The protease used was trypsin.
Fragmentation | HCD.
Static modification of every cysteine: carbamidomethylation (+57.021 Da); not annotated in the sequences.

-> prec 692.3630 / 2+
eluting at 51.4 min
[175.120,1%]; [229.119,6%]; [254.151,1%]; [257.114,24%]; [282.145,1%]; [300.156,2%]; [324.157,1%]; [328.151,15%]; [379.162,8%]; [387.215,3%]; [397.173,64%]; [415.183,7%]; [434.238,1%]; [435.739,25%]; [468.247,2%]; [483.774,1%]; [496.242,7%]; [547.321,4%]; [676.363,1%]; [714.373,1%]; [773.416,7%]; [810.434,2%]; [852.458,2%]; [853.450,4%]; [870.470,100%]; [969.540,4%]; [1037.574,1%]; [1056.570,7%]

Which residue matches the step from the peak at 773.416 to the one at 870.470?
Between the peaks lies a gap of 97.054, matching proline (P), for which the residue mass is 97.053.

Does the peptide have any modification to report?
Yes. Present: acetylation on the N-terminus.

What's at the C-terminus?
The residue is arginine (R).

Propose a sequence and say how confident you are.
[Acetyl]-DLGSVPPELTASR 99%

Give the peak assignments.
* 175.120 = y1
* 434.238 = y4
* 547.321 = y5
* 676.363 = y6
* 773.416 = y7
* 387.215 = y7++
* 870.470 = y8
* 435.739 = y8++
* 969.540 = y9
* 1056.570 = y10
* 328.151 = b3
* 415.183 = b4
* 852.458 = y8-H2O
* 853.450 = y8-NH3
* 397.173 = b4-H2O
* 496.242 = b5-H2O
* 300.156 = a3
* 324.157 = int PPE

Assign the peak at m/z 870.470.
The ion y8 accounts for m/z 870.470: the last 8 residues (PPELTASR), charge 1+.

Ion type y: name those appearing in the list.
y1, y4, y5, y6, y7, y8, y9 and y10.

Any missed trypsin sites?
None.